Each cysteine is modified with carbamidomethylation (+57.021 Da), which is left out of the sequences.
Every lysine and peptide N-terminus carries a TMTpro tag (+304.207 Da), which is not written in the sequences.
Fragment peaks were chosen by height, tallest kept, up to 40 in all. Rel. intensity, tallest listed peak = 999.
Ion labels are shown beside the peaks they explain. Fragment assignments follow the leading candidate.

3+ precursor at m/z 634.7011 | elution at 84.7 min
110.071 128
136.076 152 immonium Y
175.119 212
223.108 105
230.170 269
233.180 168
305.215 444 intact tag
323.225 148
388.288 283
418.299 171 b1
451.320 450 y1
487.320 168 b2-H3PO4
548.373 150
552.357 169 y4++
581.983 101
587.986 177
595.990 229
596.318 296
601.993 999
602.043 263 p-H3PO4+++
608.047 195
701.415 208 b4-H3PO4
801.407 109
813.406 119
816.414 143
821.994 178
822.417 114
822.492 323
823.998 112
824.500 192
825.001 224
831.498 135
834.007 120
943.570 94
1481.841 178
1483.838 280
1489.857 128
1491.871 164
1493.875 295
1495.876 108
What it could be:
#1 LS[+79.9663]VDYGKK (0.99)
Mods: phosphorylation on S2
Elemental formula: C65[13C]21H144N13[15N]6O25P
Error: -1.6 ppm
Explained intensity: 24%
Backbone bonds with an ion: 3 of 7
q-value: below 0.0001
Measured neutral mass: 1901.081 Da

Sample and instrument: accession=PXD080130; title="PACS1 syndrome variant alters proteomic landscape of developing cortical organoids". Taxon: Homo sapiens. Proteolysis was carried out with trypsin. Data were collected with HCD fragmentation on Orbitrap Fusion Lumos.